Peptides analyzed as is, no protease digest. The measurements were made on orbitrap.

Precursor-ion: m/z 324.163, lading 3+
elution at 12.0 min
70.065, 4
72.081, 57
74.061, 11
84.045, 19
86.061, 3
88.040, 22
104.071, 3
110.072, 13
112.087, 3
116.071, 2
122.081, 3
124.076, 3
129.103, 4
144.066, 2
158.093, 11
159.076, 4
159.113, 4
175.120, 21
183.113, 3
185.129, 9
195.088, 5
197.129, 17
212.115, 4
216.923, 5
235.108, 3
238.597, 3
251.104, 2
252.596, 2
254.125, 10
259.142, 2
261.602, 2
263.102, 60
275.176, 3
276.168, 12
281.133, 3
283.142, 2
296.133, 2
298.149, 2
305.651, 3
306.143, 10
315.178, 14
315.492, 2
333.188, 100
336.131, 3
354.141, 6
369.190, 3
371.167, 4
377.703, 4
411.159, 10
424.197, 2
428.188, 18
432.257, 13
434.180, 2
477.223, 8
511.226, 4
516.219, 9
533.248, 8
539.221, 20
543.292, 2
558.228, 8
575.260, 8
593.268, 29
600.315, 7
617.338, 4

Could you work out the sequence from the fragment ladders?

Precursor m/z 324.163, charge 3+, neutral mass 969.467 Da.

y series | from C-terminus | start H2O + H+ (19.018):
y1 175.120: +156.102 = R
y2 276.168: +101.048 = T
y3 333.188: +57.020 = G
y4 432.257: +99.069 = V
y6 617.338: +185.081 = a gap that could be A + N, or G + Q
Subtract the last y ion from the whole peptide (MH+): 353.14 = an unresolved gap

b series, N-terminal residue first, counted from a proton (1.007):
b ion 354.141: +353.134 = an unresolved gap
b ion 411.159: +57.018 = G
b ion 539.221: +128.062 = Q

Result: [gap 353.134]GQVGTR, incomplete where a mass is shown.

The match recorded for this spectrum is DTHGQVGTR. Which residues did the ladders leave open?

The gap of 353.134 is DTH, calculated 353.134.
Calculated mass 969.463 Da; observed 969.467 Da.

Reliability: secure, 99%
Marked peaks: 175.120 y1, 276.168 y2, 333.188 y3, 432.257 y4, 617.338 y6, 377.703 y7²⁺, 354.141 b3, 411.159 b4, 539.221 b5, 158.093 y1-NH3, 259.142 y2-NH3, 315.178 y3-H2O, 543.292 y5-NH3, 600.315 y6-NH3, 369.190 y7-NH3²⁺, 336.131 b3-H2O, 261.602 b5-NH3²⁺, 88.040 a1, 511.226 a5, 159.076 GT internal, 195.088 HG internal, 424.197 THGQ internal, 72.081 immonium V, 74.061 immonium T, 84.045 immonium Q-NH3, 110.072 immonium H, 112.087 immonium R-NH3